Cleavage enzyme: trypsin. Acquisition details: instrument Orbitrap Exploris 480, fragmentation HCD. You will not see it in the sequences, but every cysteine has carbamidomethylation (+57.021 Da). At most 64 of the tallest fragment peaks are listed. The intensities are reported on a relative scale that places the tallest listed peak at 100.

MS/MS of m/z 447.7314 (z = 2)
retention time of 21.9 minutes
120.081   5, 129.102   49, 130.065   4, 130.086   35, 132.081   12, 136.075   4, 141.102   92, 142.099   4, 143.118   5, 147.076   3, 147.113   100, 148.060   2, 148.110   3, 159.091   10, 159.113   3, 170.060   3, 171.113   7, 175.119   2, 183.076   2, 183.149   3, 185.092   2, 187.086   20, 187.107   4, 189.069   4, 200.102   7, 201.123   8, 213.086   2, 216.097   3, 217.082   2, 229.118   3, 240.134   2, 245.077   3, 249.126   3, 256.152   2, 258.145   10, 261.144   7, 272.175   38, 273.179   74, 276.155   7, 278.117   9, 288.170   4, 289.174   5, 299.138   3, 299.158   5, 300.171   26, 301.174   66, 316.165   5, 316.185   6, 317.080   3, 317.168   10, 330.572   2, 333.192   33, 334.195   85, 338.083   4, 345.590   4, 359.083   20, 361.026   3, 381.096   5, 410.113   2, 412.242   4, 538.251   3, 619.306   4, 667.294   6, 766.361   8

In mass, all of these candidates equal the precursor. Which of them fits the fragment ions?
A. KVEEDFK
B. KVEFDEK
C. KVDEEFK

B: KVEFDEK.

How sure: 98%
Fragment annotation: {"120.081": "imm. F", "129.102": "y1-H2O", "130.086": "y1-NH3", "147.113": "y1", "258.145": "y2-H2O", "276.155": "y2", "538.251": "y4", "619.306": "b5", "667.294": "y5", "766.361": "y6"}